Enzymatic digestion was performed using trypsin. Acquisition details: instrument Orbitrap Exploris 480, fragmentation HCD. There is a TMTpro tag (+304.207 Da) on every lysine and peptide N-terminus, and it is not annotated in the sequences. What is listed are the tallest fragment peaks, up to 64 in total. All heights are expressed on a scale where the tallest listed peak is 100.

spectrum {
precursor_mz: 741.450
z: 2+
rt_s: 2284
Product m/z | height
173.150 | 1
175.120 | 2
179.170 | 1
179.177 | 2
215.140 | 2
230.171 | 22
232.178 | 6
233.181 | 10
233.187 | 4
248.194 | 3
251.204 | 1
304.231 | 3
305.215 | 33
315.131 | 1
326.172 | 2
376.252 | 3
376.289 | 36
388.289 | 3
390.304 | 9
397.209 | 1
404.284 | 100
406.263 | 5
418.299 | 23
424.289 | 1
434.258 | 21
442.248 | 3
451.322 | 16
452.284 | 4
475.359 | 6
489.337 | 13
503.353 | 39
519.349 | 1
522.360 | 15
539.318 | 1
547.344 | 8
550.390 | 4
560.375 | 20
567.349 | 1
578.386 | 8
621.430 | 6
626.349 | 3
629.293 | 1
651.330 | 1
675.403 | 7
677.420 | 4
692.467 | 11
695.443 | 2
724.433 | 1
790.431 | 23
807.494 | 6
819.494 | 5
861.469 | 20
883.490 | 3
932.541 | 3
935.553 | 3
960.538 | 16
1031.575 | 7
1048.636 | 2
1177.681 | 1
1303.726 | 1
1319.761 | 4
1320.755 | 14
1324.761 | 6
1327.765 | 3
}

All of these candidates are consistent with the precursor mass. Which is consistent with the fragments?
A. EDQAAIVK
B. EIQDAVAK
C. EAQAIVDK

B

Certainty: 99%
Ions assigned:
m/z 305.215: cleaved tag
m/z 790.431: b4
m/z 434.258: b1
m/z 861.469: b5
m/z 451.322: y1
m/z 960.538: b6
m/z 522.360: y2
m/z 692.467: y4
m/z 547.344: b2
m/z 675.403: b3
m/z 1031.575: b7
m/z 621.430: y3
m/z 807.494: y5
m/z 406.263: a1
m/z 935.553: y6
m/z 932.541: a6
m/z 1048.636: y7
m/z 519.349: a2
m/z 315.131: internal QDA